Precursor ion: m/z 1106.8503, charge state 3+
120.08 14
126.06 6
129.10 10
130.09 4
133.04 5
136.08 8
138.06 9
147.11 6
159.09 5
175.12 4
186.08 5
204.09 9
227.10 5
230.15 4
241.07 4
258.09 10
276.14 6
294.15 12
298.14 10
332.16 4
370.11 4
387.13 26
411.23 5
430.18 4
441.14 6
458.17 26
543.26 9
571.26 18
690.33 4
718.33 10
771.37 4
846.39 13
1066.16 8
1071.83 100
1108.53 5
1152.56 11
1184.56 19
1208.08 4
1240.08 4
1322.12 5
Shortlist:
- C[Carbamidomethyl]PEALFQPSFWGMEAC[Carbamidomethyl]GIHE[Methyl]TTYNSIMK - 15%
- C[Carbamidomethyl]PEALFQPSFWGME[Methyl]AC[Carbamidomethyl]GIHETTYNSIMK - 15%
The fragments leave the site open.
Observed mass: 3317.529 Da
Annotation for the leading candidate: 458.17 b4, 387.13 b3, 571.26 b5, 120.08 imm(F), 846.39 b7, 718.33 b6, 258.09 b2, 298.14 internal PEA, 129.10 y1-H2O, 543.26 a5, 136.08 imm(Y), 147.11 y1, 133.04 a1, 159.09 imm(W), 411.23 internal PEAL, 430.18 a4, 332.16 internal PSF, 130.09 y1-NH3, 690.33 a6

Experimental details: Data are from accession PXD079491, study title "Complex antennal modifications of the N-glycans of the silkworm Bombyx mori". The sample comes from Bombyx mori. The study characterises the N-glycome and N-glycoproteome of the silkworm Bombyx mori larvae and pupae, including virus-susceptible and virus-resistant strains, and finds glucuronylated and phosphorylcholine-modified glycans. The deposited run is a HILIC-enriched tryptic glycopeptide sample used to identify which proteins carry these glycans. Experimental condition: extract: HILIC glycopeptide enrichment, trypsin in-solution digest. Enzyme used for proteolysis: trypsin. Recorded with HCD fragmentation (instrument: Q Exactive HF).